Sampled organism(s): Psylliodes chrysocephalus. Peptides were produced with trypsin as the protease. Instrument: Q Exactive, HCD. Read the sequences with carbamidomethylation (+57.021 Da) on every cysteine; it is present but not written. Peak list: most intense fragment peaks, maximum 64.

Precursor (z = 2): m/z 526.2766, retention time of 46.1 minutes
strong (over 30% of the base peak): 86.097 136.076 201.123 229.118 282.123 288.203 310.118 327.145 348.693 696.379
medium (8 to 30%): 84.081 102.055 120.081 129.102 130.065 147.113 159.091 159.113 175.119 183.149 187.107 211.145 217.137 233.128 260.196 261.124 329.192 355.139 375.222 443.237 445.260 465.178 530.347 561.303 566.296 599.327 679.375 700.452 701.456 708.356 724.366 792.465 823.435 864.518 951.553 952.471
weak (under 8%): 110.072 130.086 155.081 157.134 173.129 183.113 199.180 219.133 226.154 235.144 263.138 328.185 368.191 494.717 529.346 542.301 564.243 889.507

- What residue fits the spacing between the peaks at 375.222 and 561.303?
  The match is tryptophan (W): gap 186.081, residue mass 186.079.

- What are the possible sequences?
  VEVYWDLK
Estimated probability: 0.99

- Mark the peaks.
  147.113 -> y1, 260.196 -> y2, 375.222 -> y3, 561.303 -> y4, 724.366 -> y5, 823.435 -> y6, 952.471 -> y7, 229.118 -> b2, 328.185 -> b3, 129.102 -> y1-H2O, 130.086 -> y1-NH3, 201.123 -> a2, 465.178 -> YWD internal, 564.243 -> VYWD internal, 84.081 -> imm. K-NH3, 86.097 -> imm. L/I, 102.055 -> imm. E, 136.076 -> imm. Y, 159.091 -> imm. W

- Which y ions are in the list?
  y1, y2, y3, y4, y5, y6 and y7.